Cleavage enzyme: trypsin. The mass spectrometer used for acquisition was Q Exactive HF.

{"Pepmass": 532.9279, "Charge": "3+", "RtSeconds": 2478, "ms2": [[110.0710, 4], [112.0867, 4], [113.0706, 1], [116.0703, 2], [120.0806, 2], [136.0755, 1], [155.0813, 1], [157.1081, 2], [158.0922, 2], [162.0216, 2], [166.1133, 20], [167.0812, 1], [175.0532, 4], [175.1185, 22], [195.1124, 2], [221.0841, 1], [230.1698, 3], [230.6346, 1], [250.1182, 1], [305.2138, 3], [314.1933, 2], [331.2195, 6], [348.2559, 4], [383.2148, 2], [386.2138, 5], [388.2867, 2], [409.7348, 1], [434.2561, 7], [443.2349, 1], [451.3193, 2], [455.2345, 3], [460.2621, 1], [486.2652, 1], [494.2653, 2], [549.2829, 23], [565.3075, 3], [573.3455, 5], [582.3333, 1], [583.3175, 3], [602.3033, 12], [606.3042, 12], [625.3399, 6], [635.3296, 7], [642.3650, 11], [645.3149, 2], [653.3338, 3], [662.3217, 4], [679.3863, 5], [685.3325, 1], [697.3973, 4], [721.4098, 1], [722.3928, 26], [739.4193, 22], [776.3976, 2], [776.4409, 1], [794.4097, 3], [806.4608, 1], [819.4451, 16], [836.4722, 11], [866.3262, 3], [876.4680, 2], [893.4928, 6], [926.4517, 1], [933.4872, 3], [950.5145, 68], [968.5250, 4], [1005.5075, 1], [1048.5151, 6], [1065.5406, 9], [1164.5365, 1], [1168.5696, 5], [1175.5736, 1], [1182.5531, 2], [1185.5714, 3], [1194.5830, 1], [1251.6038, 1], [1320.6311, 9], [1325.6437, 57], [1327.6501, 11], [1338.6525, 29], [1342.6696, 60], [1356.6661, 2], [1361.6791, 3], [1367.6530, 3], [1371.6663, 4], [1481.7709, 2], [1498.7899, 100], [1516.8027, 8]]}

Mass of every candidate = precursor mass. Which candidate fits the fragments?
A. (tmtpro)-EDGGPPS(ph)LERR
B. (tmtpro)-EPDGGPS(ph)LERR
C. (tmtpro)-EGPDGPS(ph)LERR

Final answer: A, (tmtpro)-EDGGPPS(ph)LERR. Matched ions (b and y): 9 for A, 7 for B and 7 for C.

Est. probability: 99%
Marked peaks:
immonium R-NH3 112.09
y1-H2O+ 157.11
y1-NH3+ 158.09
y2++ 166.11
y1+ 175.12
y3++ 230.63
tag ion 305.21
y2-NH3+ 314.19
y2+ 331.22
b1+ 434.26
y3-NH3+ 443.23
y3+ 460.26
b2+ 549.28
y4+ 573.35
b3+ 606.30
y5-H3PO4+ 642.37
b4-H2O+ 645.31
y6-H3PO4+ 739.42
y7-H3PO4+ 836.47
y8-H3PO4+ 893.49
b7-H3PO4+ 926.45
y9-H3PO4+ 950.51
y10-H3PO4+ 1065.54
b9-H3PO4+ 1168.57